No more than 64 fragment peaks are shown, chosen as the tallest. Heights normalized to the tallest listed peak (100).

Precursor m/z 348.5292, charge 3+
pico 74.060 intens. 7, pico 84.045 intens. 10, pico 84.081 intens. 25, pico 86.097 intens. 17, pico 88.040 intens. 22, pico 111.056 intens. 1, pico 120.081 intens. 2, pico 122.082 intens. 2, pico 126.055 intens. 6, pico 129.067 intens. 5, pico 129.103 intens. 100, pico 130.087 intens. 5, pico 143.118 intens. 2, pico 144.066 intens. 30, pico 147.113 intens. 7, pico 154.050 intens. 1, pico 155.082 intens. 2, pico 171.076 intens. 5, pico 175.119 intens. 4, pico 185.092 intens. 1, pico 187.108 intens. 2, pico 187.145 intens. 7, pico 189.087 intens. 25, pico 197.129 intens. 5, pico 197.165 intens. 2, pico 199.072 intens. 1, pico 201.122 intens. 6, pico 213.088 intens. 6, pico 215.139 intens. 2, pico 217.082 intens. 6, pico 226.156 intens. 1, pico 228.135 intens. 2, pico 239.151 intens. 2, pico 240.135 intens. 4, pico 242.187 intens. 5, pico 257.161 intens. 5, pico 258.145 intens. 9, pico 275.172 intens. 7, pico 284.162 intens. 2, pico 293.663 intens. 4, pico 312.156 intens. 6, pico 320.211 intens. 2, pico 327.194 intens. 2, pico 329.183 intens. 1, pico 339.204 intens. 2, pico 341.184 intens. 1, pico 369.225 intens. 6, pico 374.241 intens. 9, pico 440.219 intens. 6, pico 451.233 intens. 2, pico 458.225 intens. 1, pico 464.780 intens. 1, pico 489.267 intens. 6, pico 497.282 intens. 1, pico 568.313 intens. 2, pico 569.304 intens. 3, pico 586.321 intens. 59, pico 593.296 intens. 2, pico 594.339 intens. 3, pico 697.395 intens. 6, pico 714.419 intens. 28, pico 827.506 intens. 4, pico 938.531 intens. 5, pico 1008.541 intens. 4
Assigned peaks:
y1++: 74.060
imm Q-NH3: 84.045
imm K-NH3: 84.081
imm L/I: 86.097
a1+: 88.040
y1-H2O+: 129.103
y1-NH3+: 130.087
y1+: 147.113
int PD-CO: 185.092
int TI-CO: 187.145
a2+: 189.087
int TI-H2O: 197.129
b2-H2O+: 199.072
int PD: 213.088
int TI: 215.139
b2+: 217.082
int KP: 226.156
int VQ: 228.135
int IK: 242.187
y2-H2O+: 257.161
y2-NH3+: 258.145
y2+: 275.172
y5++: 293.663
b3-H2O+: 312.156
int KPD: 341.184
y3+: 374.241
int PDVQ: 440.219
y8++: 464.780
y4+: 489.267
y5-H2O+: 568.313
y5+: 586.321
y6-NH3+: 697.395
y6+: 714.419
y7+: 827.506
Peptide: DTIKPDVQK [secure]
Mods: none
Formula: C45H78N12O16
Precursor mass error: -0.1 ppm
Bonds covered: 8 of 8
Protein's organism: Homo sapiens
Precursor neutral mass: 1042.566 Da
Stretches of unproven order: none

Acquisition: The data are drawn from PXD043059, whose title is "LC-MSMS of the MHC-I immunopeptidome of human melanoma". The biological source of the sample is Homo sapiens. Conditions of this sample: extract: MHC class I immunoprecipitated peptides. The peptides were not produced by a protease digestion step. Note that the instrument was orbitrap.